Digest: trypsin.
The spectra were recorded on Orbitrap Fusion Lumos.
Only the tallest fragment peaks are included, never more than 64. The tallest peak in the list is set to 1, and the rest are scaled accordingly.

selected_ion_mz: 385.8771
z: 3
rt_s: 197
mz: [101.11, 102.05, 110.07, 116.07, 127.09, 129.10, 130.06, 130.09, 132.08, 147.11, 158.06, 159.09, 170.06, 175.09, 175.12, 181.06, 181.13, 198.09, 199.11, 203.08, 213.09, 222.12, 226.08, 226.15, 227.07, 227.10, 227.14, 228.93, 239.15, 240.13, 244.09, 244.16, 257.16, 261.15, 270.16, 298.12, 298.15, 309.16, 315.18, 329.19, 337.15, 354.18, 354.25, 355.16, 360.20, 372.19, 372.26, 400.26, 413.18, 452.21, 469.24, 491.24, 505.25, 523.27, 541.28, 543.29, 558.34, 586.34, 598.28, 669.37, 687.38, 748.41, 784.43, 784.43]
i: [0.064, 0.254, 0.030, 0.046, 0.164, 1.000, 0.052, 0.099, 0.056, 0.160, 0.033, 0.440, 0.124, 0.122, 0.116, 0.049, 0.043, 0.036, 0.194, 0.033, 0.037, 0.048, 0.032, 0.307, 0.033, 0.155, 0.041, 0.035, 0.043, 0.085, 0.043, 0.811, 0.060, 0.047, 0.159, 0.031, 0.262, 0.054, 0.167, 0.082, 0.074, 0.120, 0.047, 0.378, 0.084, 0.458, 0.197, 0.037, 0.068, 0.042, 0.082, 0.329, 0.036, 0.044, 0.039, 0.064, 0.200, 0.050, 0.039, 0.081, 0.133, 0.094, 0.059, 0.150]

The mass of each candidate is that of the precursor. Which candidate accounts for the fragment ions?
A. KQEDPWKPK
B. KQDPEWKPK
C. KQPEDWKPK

B

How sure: firm, 99%
Labelled peaks: y1-H2O = 129.10, y2 = 244.16, b3 = 372.19, Imm-W = 159.09, b3-NH3 = 355.16, y2-H2O = 226.15, Imm-E = 102.05, y4 = 558.34, y3 = 372.26, int PE-CO = 199.11, int WK = 315.18, y1 = 147.11, int PE = 227.10, y6 = 784.43, y5 = 687.38, b3-H2O = 354.18, y1-NH3 = 130.09, b2-NH3 = 240.13, b4 = 469.24, y5-H2O = 669.37, int PEW = 413.18, a1 = 101.11, b2 = 257.16, y3-H2O = 354.25, int QD = 244.09, b2-H2O = 239.15, b4-NH3 = 452.21, y2-NH3 = 227.14, int PEWK = 541.28, b5 = 598.28, int DP = 213.09, b8++ = 505.25